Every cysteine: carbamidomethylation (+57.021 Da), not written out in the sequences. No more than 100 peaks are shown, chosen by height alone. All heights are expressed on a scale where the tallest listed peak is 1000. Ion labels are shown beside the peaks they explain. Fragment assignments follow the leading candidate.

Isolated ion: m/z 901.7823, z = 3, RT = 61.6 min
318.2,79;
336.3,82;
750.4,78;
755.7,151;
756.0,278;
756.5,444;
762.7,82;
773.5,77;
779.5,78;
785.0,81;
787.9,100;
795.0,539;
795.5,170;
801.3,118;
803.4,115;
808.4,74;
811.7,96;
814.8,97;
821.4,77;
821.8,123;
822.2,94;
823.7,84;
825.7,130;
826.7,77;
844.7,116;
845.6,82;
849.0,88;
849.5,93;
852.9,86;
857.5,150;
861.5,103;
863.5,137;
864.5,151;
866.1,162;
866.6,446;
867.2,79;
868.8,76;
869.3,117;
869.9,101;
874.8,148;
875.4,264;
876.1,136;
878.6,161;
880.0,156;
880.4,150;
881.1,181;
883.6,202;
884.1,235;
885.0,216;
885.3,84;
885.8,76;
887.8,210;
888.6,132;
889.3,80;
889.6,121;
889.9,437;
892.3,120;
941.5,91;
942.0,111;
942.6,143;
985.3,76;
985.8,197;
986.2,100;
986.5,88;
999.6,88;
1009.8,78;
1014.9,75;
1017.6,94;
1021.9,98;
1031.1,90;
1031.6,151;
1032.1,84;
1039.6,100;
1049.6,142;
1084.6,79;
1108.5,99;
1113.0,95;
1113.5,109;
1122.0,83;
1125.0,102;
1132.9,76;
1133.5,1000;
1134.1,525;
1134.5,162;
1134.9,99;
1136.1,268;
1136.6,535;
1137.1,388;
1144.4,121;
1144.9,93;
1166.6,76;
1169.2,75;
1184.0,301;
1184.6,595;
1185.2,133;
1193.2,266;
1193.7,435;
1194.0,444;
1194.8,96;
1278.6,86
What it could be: none found
Precursor neutral mass: 2702.325 Da

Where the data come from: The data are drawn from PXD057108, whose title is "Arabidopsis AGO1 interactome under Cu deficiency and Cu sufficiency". The sample was prepared from Arabidopsis thaliana. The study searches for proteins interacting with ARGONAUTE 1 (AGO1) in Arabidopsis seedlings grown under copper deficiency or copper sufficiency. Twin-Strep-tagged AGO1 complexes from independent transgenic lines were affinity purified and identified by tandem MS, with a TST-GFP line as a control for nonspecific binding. Cleaved with trypsin. Instrument: Orbitrap Fusion; fragmentation: CID. MS2 resolution: low (0.5 m/z tolerance).